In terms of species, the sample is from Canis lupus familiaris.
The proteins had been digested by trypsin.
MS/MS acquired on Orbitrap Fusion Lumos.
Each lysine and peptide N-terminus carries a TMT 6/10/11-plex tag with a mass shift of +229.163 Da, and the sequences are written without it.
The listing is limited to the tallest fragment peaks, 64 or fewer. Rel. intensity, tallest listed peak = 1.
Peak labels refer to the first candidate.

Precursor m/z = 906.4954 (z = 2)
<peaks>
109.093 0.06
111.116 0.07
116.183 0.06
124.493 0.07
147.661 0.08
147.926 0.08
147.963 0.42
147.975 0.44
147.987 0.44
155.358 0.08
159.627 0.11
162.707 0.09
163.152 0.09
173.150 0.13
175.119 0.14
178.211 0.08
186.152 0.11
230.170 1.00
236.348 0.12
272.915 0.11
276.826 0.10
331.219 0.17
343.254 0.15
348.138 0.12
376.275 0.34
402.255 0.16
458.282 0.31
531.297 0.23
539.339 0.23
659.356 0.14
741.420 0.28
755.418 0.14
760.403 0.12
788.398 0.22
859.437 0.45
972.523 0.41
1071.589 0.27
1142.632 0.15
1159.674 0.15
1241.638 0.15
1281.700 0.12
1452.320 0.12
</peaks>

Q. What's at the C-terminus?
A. K, lysine.

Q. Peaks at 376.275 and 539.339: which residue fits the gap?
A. gap=163.064; residue=tyrosine (Y); residue mass=163.063

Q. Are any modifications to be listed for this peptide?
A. No, none.

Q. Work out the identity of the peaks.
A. 376.275 is y1 +K; 539.339 is y2 +Y; 741.420 is y4 +AM; 1281.700 is y9; 331.219 is b1 +T; 402.255 is b2 +A; 531.297 is b3 +E; 659.356 is b4 +Q; 788.398 is b5 +E; 859.437 is b6 +A; 972.523 is b7 +L; 1071.589 is b8 +V; 1142.632 is b9 +A; 760.403 is a5; 230.170 is tag ion

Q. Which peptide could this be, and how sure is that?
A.
* TAEQEALVAMYK (0.90)

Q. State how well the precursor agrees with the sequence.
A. -7.8 ppm, based on a calculated m/z of 906.5025.

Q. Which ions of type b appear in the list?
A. b1, b2, b3, b4, b5, b6, b7, b8 and b9.

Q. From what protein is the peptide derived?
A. 3'-5' exoribonuclease HELZ2 (HELZ2, A0A8P0NEU3), residues 564 to 575 (not unique: other genes encoding it, 1).